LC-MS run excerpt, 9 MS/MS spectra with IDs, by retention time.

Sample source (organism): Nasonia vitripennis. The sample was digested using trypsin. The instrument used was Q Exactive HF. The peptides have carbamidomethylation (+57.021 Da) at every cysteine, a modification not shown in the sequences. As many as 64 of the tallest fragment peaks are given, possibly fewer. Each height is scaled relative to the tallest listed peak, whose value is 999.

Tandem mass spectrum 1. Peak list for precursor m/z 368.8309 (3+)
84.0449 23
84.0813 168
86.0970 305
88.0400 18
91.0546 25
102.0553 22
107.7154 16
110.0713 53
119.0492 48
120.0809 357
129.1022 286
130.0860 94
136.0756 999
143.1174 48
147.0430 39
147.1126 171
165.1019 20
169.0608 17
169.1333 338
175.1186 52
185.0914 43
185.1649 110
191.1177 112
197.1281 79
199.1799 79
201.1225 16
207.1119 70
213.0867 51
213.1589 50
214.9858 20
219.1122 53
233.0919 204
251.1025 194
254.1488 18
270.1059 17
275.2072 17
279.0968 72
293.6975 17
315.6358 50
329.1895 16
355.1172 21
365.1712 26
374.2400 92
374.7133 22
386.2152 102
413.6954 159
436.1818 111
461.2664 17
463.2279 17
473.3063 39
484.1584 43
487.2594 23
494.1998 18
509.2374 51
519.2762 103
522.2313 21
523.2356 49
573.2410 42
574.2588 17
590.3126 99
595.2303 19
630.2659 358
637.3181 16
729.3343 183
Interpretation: YDPVGHCEK - very high
Elemental formula: C47H69N13O16S; Share of listed intensity explained: 60%; Taxon: Nasonia vitripennis; Order taken from the database: Y1-D2, C7-E8
Peak identities: 147.1126 is y1 | 436.1818 is y3 | 573.2410 is y4 | 630.2659 is y5 | 315.6358 is y5^2 | 729.3343 is y6 | 365.1712 is y6^2 | 413.6954 is y7^2 | 279.0968 is b2 | 129.1022 is y1-18 | 130.0860 is y1-17 | 251.1025 is a2 | 169.1333 is internal PV-28 | 185.0914 is internal DP-28 | 197.1281 is internal PV | 213.0867 is internal DP | 254.1488 is internal PVG | 355.1172 is internal GHC | 484.1584 is internal GHCE | 84.0449 is imm(E-18) | 84.0813 is imm(K-17) | 88.0400 is imm(D) | 102.0553 is imm(E) | 110.0713 is imm(H) | 136.0756 is imm(Y)

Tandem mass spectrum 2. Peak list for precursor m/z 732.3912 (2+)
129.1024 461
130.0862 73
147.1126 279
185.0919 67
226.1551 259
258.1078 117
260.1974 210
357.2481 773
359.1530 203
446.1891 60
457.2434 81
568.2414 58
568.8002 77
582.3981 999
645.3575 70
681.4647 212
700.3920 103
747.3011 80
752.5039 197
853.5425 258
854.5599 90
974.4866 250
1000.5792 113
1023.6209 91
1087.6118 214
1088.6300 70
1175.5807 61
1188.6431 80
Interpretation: SSTTSM[+15.9949]TAVPKPLK - very high
Elemental formula: C62H110N16O22S; Share of listed intensity explained: 85%; Taxon: Nasonia vitripennis; Order taken from the database: P10-K11
Peak identities: 147.1126 is y1 | 260.1974 is y2 | 357.2481 is y3 | 582.3981 is y5 | 681.4647 is y6 | 752.5039 is y7 | 853.5425 is y8 | 1000.5792 is y9 | 1087.6118 is y10 | 1188.6431 is y11 | 645.3575 is y12^2 | 129.1024 is y1-18 | 130.0862 is y1-17 | 1023.6209 is y10-64 | 258.1078 is b3-18 | 359.1530 is b4-18 | 446.1891 is b5-18 | 700.3920 is p-64^2 | 226.1551 is internal PK

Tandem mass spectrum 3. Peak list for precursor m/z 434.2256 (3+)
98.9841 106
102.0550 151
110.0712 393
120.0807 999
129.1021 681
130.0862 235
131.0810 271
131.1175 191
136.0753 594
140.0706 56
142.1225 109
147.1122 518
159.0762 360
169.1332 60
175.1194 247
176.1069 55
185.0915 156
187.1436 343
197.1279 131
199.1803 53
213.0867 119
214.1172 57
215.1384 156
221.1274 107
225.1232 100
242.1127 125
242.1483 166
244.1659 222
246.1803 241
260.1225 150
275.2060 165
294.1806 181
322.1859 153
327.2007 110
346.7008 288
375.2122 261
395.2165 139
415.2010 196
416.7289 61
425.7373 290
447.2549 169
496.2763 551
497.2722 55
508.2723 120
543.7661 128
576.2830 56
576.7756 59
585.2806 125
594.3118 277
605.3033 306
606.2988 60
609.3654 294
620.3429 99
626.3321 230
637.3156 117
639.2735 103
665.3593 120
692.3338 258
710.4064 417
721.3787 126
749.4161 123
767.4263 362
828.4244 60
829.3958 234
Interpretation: ITTGVHSPGEFR - very high
Elemental formula: C57H89N17O18; Share of listed intensity explained: 29%; Taxon: Nasonia vitripennis; Order taken from the database: I1-T2, T3-V5, P8-E10
Peak identities: 175.1194 is y1 | 322.1859 is y2 | 605.3033 is y5 | 692.3338 is y6 | 829.3958 is y7 | 415.2010 is y7^2 | 543.7661 is y10^2 | 215.1384 is b2 | 585.2806 is y11-18^2 | 197.1279 is b2-18 | 187.1436 is a2 | 242.1127 is internal SPG | 102.0550 is imm(E) | 110.0712 is imm(H) | 120.0807 is imm(F)
Looks chimeric with: TGTITTFK (2+), giving 147.1122 is y1 | 159.0762 is b2 | 260.1225 is b3 | 294.1806 is y2 | 496.2763 is y4 | 710.4064 is y6 | 767.4263 is y7

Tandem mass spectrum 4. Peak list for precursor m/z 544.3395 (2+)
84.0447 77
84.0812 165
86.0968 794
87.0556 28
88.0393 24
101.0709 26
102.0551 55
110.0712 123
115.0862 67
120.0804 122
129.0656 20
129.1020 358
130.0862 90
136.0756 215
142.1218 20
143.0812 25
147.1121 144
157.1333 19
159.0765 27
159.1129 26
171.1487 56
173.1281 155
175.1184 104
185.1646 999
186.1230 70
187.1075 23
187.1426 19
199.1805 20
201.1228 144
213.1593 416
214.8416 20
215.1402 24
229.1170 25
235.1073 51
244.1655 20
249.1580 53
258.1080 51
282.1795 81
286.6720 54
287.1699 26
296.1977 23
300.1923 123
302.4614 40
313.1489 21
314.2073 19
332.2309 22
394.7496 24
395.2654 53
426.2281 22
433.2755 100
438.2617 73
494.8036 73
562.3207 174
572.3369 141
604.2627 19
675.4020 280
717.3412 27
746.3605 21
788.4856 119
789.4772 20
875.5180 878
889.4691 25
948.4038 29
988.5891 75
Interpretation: VLSLIETGKK - very high
Elemental formula: C49H90N12O15; Share of listed intensity explained: 77%; Taxon: Nasonia vitripennis; Order taken from the database: G8-K9
Peak identities: 147.1121 is y1 | 332.2309 is y3 | 433.2755 is y4 | 562.3207 is y5 | 675.4020 is y6 | 788.4856 is y7 | 394.7496 is y7^2 | 875.5180 is y8 | 438.2617 is y8^2 | 494.8036 is y9^2 | 213.1593 is b2 | 300.1923 is b3 | 129.1020 is y1-18 | 130.0862 is y1-17 | 282.1795 is b3-18 | 395.2654 is b4-18 | 185.1646 is a2 | 159.0765 is internal TG | 173.1281 is internal LS-28 | 186.1230 is internal GK | 201.1228 is internal LS | 287.1699 is internal TGK | 296.1977 is internal LSL-18 | 314.2073 is internal LSL | 84.0447 is imm(E-18) | 84.0812 is imm(K-17) | 86.0968 is imm(L/I) | 102.0551 is imm(E)

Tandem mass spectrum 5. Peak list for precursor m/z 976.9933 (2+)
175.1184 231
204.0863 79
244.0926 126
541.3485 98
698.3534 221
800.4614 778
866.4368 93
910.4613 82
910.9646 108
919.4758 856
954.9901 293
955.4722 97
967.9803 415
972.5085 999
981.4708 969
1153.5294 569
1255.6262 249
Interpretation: DQLGQRPADGDTGTPGLVR - high
Elemental formula: C80H133N27O30; Share of listed intensity explained: 93%; Order taken from the database: L3-R6, P7-A8, G10-D11, T12-T14, P15-V18
Peak identities: 175.1184 is y1 | 541.3485 is y5 | 800.4614 is y8 | 972.5085 is y10 | 1255.6262 is y13 | 919.4758 is y18^2 | 244.0926 is b2 | 698.3534 is b6 | 866.4368 is b8 | 981.4708 is b9 | 1153.5294 is b11 | 955.4722 is y10-17 | 910.9646 is y18-17^2 | 967.9803 is p-18^2

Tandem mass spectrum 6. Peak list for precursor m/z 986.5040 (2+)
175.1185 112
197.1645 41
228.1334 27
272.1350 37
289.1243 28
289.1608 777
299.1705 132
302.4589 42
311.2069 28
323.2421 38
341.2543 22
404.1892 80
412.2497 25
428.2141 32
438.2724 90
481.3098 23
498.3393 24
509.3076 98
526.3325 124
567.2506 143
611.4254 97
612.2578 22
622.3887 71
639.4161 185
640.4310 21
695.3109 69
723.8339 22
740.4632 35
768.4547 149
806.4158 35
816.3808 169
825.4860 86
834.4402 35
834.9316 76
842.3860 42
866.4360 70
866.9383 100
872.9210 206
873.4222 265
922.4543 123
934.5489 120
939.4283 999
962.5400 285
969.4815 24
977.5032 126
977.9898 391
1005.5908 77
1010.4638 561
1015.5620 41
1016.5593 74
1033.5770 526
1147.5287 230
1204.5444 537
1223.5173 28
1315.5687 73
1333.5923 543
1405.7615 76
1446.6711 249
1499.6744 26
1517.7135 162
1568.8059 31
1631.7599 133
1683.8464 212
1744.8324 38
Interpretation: KVLNAIEGHAPFQYDNR - very high
Elemental formula: C88H134N26O26; Share of listed intensity explained: 93%; Order taken from the database: none
Peak identities: 175.1185 is y1 | 289.1608 is y2 | 404.1892 is y3 | 567.2506 is y4 | 695.3109 is y5 | 842.3860 is y6 | 939.4283 is y7 | 1010.4638 is y8 | 1147.5287 is y9 | 1204.5444 is y10 | 1333.5923 is y11 | 1446.6711 is y12 | 723.8339 is y12^2 | 1517.7135 is y13 | 1631.7599 is y14 | 816.3808 is y14^2 | 1744.8324 is y15 | 872.9210 is y15^2 | 922.4543 is y16^2 | 341.2543 is b3 | 526.3325 is b5 | 639.4161 is b6 | 768.4547 is b7 | 825.4860 is b8 | 962.5400 is b9 | 1033.5770 is b10 | 1405.7615 is b13 | 1568.8059 is b14 | 1683.8464 is b15 | 272.1350 is y2-17 | 1315.5687 is y11-18 | 323.2421 is b3-18 | 438.2724 is b4-17 | 509.3076 is b5-17 | 622.3887 is b6-17 | 1015.5620 is b10-18 | 1016.5593 is b10-17 | 498.3393 is a5 | 611.4254 is a6 | 740.4632 is a7 | 934.5489 is a9 | 977.5032 is p-18^2 | 977.9898 is p-17^2 | 228.1334 is internal LN | 299.1705 is internal LNA | 428.2141 is internal NAIE | 873.4222 is y15^2 13C

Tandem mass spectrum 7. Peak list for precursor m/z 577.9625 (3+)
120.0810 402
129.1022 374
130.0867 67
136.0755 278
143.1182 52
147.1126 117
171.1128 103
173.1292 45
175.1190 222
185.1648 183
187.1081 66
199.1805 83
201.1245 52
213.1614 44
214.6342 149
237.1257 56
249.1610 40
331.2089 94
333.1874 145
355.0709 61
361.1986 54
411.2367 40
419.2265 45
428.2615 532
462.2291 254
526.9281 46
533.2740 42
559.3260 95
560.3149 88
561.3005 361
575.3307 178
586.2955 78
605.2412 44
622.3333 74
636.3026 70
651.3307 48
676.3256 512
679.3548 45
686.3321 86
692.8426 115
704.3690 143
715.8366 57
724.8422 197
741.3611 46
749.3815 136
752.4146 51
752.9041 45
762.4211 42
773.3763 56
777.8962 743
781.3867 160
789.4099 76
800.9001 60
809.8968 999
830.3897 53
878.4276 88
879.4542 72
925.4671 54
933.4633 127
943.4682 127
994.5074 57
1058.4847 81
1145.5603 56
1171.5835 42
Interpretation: IGIM[+15.9949]RPDGSIDVESAR - very high
Elemental formula: C71H122N22O26S; Share of listed intensity explained: 52%; Taxon: Nasonia vitripennis; Order taken from the database: R5-D7, G8-S9, S14-A15
Peak identities: 175.1190 is y1 | 333.1874 is y3 | 462.2291 is y4 | 561.3005 is y5 | 676.3256 is y6 | 789.4099 is y7 | 933.4633 is y9 | 651.3307 is y12^2 | 724.8422 is y13^2 | 781.3867 is y14^2 | 809.8968 is y15^2 | 171.1128 is b2 | 943.4682 is b9 | 1171.5835 is b11 | 586.2955 is b11^2 | 692.8426 is y13-64^2 | 715.8366 is y13-18^2 | 749.3815 is y14-64^2 | 777.8962 is y15-64^2 | 800.9001 is y15-18^2 | 143.1182 is a2 | 173.1292 is internal SI-28 | 201.1245 is internal SI

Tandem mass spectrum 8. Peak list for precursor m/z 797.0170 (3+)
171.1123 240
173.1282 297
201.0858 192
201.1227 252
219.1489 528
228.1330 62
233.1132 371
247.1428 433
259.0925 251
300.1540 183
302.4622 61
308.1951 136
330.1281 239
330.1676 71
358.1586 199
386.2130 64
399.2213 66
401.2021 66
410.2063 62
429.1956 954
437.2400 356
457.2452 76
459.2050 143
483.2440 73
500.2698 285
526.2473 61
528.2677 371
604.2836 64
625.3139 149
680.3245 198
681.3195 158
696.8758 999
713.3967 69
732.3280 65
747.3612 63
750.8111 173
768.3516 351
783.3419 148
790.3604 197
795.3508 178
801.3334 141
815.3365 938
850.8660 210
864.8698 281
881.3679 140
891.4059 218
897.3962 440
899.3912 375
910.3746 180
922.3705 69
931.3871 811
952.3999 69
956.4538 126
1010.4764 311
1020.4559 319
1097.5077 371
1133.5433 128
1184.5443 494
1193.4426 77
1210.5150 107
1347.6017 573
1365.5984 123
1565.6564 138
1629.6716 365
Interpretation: VAEEVPPLEGGEDDASRM[+15.9949]EEVD - high
Elemental formula: C97H153N25O43S; Share of listed intensity explained: 31%; Taxon: Nasonia vitripennis; Order taken from the database: V1-A2, P7-D14, S16-E20, V21-D22
Peak identities: 233.1132 is y2 | 881.3679 is y7 | 952.3999 is y8 | 931.3871 is y17^2 | 171.1123 is b2 | 300.1540 is b3 | 429.1956 is b4 | 528.2677 is b5 | 625.3139 is b6 | 899.3912 is y17-64^2 | 401.2021 is a4 | 500.2698 is a5 | 308.1951 is internal PPL | 330.1281 is internal AEE | 358.1586 is internal EEV | 437.2400 is internal PPLE

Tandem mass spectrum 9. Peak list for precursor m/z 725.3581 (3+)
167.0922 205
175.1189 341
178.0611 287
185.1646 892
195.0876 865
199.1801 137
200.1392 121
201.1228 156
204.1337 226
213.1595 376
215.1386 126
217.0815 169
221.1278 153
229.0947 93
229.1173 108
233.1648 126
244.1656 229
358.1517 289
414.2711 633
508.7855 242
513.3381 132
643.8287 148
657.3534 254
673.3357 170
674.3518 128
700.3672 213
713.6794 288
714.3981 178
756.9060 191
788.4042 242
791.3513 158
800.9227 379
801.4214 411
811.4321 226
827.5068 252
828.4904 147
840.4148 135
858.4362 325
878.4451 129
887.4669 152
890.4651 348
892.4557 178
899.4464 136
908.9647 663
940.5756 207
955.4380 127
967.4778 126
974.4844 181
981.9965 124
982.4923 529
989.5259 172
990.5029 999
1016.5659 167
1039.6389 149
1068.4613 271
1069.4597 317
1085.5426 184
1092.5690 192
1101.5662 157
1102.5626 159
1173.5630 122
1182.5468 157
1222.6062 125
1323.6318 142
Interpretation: GHYTDGAELVDNVMEVIRR - high
Elemental formula: C92H148N28O31S; Share of listed intensity explained: 31%; Taxon: Nasonia vitripennis; Order taken from the database: G1-H2, G6-D11, N12-R18
Peak identities: 175.1189 is y1 | 1016.5659 is y8 | 508.7855 is y8^2 | 800.9227 is y14^2 | 858.4362 is y15^2 | 908.9647 is y16^2 | 990.5029 is y17^2 | 195.0876 is b2 | 358.1517 is b3 | 981.9965 is y17-17^2 | 167.0922 is a2 | 801.4214 is y14^2 13C
Looks chimeric with: KSEPYDAYNLVDFDVPIGK (3+), giving 204.1337 is y2 | 414.2711 is y4 | 513.3381 is y5 | 791.3513 is b7 | 890.4651 is y8 | 989.5259 is y9 | 1068.4613 is b9